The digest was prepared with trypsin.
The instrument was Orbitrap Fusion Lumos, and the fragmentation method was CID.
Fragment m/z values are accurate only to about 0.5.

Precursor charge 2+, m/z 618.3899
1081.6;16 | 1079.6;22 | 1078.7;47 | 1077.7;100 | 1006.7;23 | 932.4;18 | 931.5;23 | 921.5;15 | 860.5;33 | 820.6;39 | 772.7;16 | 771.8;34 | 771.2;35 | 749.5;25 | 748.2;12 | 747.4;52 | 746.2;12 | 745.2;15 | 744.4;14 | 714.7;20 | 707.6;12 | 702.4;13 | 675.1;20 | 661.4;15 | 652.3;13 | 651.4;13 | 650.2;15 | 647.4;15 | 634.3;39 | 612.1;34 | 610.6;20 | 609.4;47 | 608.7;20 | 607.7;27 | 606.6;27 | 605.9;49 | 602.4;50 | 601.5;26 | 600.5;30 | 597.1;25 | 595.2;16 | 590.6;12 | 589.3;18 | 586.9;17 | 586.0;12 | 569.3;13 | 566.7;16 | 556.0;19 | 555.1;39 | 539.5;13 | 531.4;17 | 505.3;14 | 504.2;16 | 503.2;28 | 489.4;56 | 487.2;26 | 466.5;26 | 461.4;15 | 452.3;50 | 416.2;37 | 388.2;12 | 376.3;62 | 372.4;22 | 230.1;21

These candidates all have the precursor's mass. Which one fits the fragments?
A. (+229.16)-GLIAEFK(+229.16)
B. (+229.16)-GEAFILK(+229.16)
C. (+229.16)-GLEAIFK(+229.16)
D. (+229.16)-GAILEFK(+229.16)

Best fit: B

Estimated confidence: 0.98
Assigned peaks: 376.3 (y1), 388.2 (a2), 416.2 (b2), 487.2 (b3), 489.4 (y2), 602.4 (y3), 609.4 (precursor-H2O++), 634.3 (b4), 747.4 (b5), 748.2 (b5 isotope), 749.5 (y4), 820.6 (y5), 860.5 (b6)